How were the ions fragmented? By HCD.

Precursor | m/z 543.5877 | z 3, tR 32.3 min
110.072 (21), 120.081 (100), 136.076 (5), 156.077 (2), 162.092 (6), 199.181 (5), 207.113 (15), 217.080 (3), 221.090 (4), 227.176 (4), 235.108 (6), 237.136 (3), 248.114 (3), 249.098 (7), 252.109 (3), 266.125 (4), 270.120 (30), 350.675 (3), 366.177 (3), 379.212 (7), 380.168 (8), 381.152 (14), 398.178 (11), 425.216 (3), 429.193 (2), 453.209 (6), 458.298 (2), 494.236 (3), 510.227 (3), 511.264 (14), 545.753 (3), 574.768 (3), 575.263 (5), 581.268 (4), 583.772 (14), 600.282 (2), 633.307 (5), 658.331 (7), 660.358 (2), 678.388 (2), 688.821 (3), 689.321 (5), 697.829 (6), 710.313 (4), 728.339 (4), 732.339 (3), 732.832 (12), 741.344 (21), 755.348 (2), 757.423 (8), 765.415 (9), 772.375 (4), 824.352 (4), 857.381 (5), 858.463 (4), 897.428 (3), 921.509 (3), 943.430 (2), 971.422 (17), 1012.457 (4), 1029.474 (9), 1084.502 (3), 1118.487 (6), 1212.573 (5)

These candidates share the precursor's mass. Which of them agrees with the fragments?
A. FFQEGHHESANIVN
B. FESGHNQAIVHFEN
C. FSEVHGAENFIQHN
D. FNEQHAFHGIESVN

Option C: FSEVHGAENFIQHN.

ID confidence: firm
Fragment ions: 120.08 [immonium F] | 270.12 [y2] | 110.07 [immonium H] | 741.34 [y13++] | 971.42 [b9] | 207.11 [a2] | 511.26 [y4] | 583.77 [y10++] | 381.15 [y3-NH3] | 732.83 [y13-NH3++] | 398.18 [y3] | 1029.47 [y9] | 380.17 [y3-H2O] | 379.21 [internal-IQH] | 658.33 [y5] | 1118.49 [b10] | 235.11 [b2] | 453.21 [internal-SEVH] | 697.83 [y12++] | 633.31 [y11++] | 575.26 [y10-NH3++] | 857.38 [b8] | 689.32 [y12-NH3++] | 728.34 [b7] | 772.38 [y6] | 1012.46 [y9-NH3] | 266.13 [internal-QH] | 366.18 [internal-EVH] | 494.24 [y4-NH3] | 732.34 [y13-H2O++] | 252.11 [y2-H2O] | 237.14 [internal-VH] | 688.82 [y12-H2O++] | 574.77 [y10-H2O++] | 755.35 [y6-NH3] | 943.43 [a9] | 600.28 [b5] | 429.19 [b8++]